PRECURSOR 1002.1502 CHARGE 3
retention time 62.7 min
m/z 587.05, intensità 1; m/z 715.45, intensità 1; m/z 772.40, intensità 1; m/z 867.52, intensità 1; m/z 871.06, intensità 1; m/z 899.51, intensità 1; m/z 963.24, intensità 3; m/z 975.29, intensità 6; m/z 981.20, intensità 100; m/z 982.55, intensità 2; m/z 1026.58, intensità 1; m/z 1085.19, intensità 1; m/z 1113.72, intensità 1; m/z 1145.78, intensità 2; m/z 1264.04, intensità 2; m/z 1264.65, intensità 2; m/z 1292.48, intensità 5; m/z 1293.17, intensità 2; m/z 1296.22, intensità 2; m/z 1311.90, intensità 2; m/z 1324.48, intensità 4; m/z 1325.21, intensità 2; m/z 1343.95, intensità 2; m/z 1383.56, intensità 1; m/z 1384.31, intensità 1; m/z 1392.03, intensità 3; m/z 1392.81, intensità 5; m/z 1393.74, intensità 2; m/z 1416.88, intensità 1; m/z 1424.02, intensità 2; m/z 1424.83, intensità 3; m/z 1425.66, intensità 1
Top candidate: (+229.16)-QGPSGSSGERGPP(+15.99)GPM(+15.99)GPPGLAGPP(+15.99)GESGR 0.15 / (+229.16)-QGPSGSSGERGP(+15.99)P(+15.99)GPMGPPGLAGPP(+15.99)GESGR 0.05 / (+229.16)-QGPSGSSGERGPP(+15.99)GP(+15.99)MGPPGLAGPP(+15.99)GESGR 0.05 / something unlisted 0.75
Too few site-determining ions to place the modification firmly.
Measured neutral mass: 3003.429 Da
Peak assignments (best match):
* 1324.48 = y29^2
* 1343.95 = b27^2

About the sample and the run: Sample from Mus musculus. The proteins were cleaved with trypsin. Instrument = Orbitrap Fusion Lumos; fragmentation = CID. Fragment m/z values are accurate only to about 0.5.